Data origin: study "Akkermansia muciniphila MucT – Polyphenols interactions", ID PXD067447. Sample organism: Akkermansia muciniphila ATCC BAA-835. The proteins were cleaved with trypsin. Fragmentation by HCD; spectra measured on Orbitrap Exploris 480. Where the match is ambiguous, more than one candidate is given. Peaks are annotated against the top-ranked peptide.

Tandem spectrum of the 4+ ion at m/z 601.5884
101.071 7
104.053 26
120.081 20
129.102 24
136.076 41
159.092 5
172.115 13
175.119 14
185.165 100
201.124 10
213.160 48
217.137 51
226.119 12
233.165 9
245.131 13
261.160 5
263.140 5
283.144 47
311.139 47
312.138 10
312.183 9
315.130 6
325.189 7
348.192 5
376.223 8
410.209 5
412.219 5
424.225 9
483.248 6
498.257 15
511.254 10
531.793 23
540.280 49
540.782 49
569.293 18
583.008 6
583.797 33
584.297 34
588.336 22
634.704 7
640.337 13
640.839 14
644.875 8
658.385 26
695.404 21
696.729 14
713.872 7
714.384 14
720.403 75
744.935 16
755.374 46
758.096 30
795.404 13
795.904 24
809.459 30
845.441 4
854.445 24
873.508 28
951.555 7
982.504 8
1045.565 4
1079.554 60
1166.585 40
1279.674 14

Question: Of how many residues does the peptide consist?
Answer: 22 amino acid residues.

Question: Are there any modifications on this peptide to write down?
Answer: No.

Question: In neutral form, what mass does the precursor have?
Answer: M = (m/z − 1.00728) × 4 = 2402.324 Da.

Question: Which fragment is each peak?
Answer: 175.119 [y1]; 531.793 [y9(2+)]; 588.336 [y10(2+)]; 644.875 [y11(2+)]; 695.404 [y12(2+)]; 744.935 [y13(2+)]; 809.459 [y14(2+)]; 873.508 [y15(2+)]; 951.555 [y17(2+)]; 634.704 [y17(3+)]; 658.385 [y18(3+)]; 696.729 [y19(3+)]; 720.403 [y20(3+)]; 758.096 [y21(3+)]; 245.131 [b2]; 1045.565 [y9-NH3]; 217.137 [a2]; 315.130 [internal-ADAG]; 101.071 [Q immonium]; 104.053 [M immonium]; 136.076 [Y immonium]

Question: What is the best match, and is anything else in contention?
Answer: MLADAGVKEVTLLGQIVNRYGR
Est. probability: 99%
Could also be: none in contention
Looks chimeric with: IVYFISPQVWAWHR, charge 3, m/z 601.33; its peaks: 213.160 [b2]; 376.223 [b3]; 498.257 [y3]; 569.293 [y4]; 755.374 [y5]; 854.445 [y6]; 982.504 [y7]; 1079.554 [y8]; 1166.585 [y9]; 1279.674 [y10]